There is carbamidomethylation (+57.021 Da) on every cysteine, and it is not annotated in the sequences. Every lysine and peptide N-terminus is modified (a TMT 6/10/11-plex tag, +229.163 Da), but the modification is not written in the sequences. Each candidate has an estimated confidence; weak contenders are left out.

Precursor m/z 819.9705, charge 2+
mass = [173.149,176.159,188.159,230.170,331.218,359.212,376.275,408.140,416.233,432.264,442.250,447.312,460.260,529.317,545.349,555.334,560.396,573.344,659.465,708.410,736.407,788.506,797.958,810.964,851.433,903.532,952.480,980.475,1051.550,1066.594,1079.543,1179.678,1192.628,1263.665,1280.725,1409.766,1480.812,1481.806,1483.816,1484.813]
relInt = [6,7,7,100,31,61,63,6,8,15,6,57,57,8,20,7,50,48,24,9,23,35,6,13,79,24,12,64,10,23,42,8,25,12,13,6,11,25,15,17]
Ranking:
1) ETLYDEVLAK (confidence 0.99)
Elemental formula: C69[13C]8H125N13[15N]2O23
Calculated monoisotopic mass: 1637.9282 Da
Backbone bonds with an ion: 9 of 9
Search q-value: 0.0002
Observed mass: 1637.926 Da
Stretches of unproven order: none
Peak labels:
mz,ion
376.275,y1
447.312,y2
560.396,y3
659.465,y4
788.506,y5
903.532,y6
1066.594,y7
1179.678,y8
1280.725,y9
359.212,b1
460.260,b2
573.344,b3
736.407,b4
851.433,b5
980.475,b6
1079.543,b7
1192.628,b8
1263.665,b9
442.250,b2-H2O
555.334,b3-H2O
331.218,a1
432.264,a2
545.349,a3
708.410,a4
952.480,a6
1051.550,a7
810.964,parent-H2O++
408.140,int. YDE
230.170,whole tag

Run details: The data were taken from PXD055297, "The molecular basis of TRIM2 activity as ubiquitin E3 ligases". Species listed for the study: Homo sapiens and Mus musculus. Recorded for this sample: method: TMT isobaric labelling, high pH reversed-phase fractionation, nanoLC-MS/MS DDA; fraction: fraction 10. Enzyme: trypsin. The data were collected using HCD fragmentation.